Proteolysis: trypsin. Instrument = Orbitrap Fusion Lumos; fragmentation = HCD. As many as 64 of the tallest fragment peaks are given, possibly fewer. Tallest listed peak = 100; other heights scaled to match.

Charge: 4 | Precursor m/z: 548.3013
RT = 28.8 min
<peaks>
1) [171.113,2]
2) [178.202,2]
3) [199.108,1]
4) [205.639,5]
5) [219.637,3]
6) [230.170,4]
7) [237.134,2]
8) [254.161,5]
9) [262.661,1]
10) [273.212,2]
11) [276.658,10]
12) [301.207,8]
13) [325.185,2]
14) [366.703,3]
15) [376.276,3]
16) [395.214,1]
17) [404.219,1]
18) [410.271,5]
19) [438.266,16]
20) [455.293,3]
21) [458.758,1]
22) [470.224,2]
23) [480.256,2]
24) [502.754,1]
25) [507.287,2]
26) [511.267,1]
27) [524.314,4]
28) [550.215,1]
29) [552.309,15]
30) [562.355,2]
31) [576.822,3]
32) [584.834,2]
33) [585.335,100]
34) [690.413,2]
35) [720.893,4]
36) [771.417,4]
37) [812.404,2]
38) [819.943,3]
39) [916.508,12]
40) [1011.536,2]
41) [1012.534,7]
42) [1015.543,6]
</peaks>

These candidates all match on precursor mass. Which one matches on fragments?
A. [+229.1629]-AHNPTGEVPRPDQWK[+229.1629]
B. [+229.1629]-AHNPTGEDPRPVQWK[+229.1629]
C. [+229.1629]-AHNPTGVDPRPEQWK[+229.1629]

C, which is [+229.1629]-AHNPTGVDPRPEQWK[+229.1629].

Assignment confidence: 99%
Assigned peaks: y1 (376.276); y2 (562.355); y3 (690.413); y5 (916.508); y5++ (458.758); y7++ (585.335); y10++ (720.893); y11++ (771.417); y12++ (819.943); b1 (301.207); b2 (438.266); b2++ (219.637); b3 (552.309); b3++ (276.658); b4++ (325.185); b6++ (404.219); b8++ (511.267); y7-NH3++ (576.822); b5-H2O++ (366.703); b6-H2O++ (395.214); b8-NH3++ (502.754); a1 (273.212); a2 (410.271); a3 (524.314); internal-PT-CO (171.113); internal-PT (199.108); internal-PR (254.161); internal-PTGVD (470.224); internal-PRPE (480.256); intact tag (230.170)